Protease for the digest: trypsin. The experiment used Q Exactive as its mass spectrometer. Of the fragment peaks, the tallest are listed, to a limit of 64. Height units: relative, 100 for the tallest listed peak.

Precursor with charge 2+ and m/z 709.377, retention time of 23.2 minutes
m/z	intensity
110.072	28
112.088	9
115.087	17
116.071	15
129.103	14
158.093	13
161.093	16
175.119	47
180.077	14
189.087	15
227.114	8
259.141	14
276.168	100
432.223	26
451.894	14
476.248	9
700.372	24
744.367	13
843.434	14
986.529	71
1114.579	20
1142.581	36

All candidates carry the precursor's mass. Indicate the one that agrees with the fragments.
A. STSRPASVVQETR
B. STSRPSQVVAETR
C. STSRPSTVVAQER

STSRPSQVVAETR (B). Matching the b and y ions to the spectrum gives 6 for A, 9 for B and 5 for C.

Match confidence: 0.99
What each peak is:
R-17 immonium: 112.088
y1-17: 158.093
a2: 161.093
y1: 175.119
b2: 189.087
y2-17: 259.141
y2: 276.168
b4: 432.223
y4: 476.248
precursor-18^2+: 700.372
b7: 744.367
b8: 843.434
y9: 986.529
b11: 1142.581